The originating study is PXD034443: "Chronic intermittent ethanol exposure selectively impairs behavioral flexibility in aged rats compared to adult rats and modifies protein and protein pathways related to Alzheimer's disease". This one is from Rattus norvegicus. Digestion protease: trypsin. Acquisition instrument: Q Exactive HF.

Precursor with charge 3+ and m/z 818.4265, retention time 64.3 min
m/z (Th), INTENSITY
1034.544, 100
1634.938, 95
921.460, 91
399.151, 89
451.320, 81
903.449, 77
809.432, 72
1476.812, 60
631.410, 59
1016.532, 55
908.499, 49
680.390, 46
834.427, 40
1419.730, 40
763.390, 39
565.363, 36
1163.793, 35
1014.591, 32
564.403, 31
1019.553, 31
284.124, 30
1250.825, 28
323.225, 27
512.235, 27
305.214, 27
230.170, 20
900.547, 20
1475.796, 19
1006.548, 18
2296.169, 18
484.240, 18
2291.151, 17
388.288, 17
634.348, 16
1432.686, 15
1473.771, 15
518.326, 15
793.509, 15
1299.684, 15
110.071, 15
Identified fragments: b7+ (1034.54), b6+ (921.46), int PGED (399.15), y1+ (451.32), b6-H2O+ (903.45), y4+ (809.43), b7-H2O+ (1016.53), y5+ (908.50), y3+ (680.39), b5+ (834.43), y10+ (1419.73), b4+ (763.39), y2+ (565.36), int PGE (284.12), int PGEDI (512.24), intact tag (305.21), a7+ (1006.55), b3+ (634.35), b11+ (1432.69)
Top hit: [TMTpro]-QNSEASLPGEDIVEDNK[TMTpro]
P(correct): 0.99
Competing matches: none
Modifications: a TMTpro tag on the N-terminus and a TMTpro tag on K17; Elemental formula: C91[13C]14H171N23[15N]4O39; Calculated monoisotopic mass: 2452.2579 Da; Precursor mass error: -0.1 ppm; Intensity explained: 61%; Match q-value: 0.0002; Observed mass: 2452.258 Da